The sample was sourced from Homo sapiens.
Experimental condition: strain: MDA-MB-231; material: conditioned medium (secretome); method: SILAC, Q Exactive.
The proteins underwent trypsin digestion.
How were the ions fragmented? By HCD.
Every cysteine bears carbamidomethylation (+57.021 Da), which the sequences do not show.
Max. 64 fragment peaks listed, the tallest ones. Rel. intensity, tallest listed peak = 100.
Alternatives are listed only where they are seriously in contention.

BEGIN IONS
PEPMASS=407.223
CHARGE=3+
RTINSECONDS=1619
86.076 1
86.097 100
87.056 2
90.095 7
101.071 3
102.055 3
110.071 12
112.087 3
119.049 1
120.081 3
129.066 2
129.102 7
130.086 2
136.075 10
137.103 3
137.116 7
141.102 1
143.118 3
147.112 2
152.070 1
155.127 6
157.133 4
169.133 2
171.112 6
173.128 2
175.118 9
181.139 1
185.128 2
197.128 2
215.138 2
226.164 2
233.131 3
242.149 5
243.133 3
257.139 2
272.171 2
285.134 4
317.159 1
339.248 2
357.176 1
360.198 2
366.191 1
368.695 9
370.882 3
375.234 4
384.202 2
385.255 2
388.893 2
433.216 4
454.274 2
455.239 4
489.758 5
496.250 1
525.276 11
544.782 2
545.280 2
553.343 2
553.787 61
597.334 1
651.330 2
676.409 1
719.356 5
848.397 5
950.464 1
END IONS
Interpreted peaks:
- y1, 175.118
- y3, 360.198
- y6++, 368.695
- y7++, 433.216
- y8++, 489.758
- y9++, 525.276
- y10++, 553.787
- b2, 171.112
- b3, 242.149
- y6-NH3, 719.356
- y7-NH3, 848.397
- y10-H2O++, 544.782
- y10-NH3++, 545.280
- a2, 143.118
- int. GA, 129.066
- int. AL-CO, 157.133
- int. AL, 185.128
- int. LE-CO, 215.138
- int. LE, 243.133
- imm(L/I), 86.097
- imm(Q), 101.071
- imm(E), 102.055
- imm(R-NH3), 112.087
- imm(Y), 136.075
Best match: IGALEGYRGQR
Estimated confidence: 99%
Elemental formula: C52H86N18O16; Calculated mass: 1218.6469 Da; Precursor neutral mass: 1218.647 Da